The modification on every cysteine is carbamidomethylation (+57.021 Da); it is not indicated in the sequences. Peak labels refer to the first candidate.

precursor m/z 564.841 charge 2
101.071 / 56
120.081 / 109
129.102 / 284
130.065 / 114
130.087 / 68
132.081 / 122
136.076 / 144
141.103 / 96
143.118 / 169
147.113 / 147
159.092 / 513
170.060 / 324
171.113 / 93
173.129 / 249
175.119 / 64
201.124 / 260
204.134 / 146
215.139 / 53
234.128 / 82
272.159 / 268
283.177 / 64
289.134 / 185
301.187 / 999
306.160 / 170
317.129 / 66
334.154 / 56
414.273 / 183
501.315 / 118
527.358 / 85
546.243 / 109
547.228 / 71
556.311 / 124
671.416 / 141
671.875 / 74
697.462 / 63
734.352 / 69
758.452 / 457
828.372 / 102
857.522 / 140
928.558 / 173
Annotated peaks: 758.452 [y8]; 272.159 [b3]; 201.124 [b2]; 173.129 [a2]; 928.558 [y10]; 671.416 [y7]; 857.522 [y9]; 501.315 [y5]; 175.119 [y1]
Possible peptides: {"SLAVSGLGVIGR": "99%"}
PTMs: none; Molecular formula: C49H89N15O15; Calculated mass: 1127.6663 Da; Matched intensity: 27%; Source protein: DNA topoisomerase 2-beta (Top2b, Q64511); Position in protein: 476-487; Neutral mass: 1127.667 Da; Order not shown by the fragments: S1-L2, G6-L7, G8-G11
Probably mixed in: WFQQKYDGIILPGK (3+), giving 147.113 [y1]; 204.134 [y2]; 301.187 [y3]; 334.154 [b2]; 414.273 [y4]; 527.358 [y5]; 697.462 [y7]

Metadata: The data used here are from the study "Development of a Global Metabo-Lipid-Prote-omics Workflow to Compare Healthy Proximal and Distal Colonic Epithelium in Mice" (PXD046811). Origin (species): Mus musculus. MTBE/MeOH/NH4Cl extraction; protein pellet lysed in urea, reduced, alkylated, trypsin digested, C18 desalted; nanoLC Q Exactive HF-X, DDA, positive mode. Sample details: genotype: wild type; health: healthy. Enzyme used for proteolysis: trypsin. The spectra come from Q Exactive HF-X, and fragmentation was by HCD.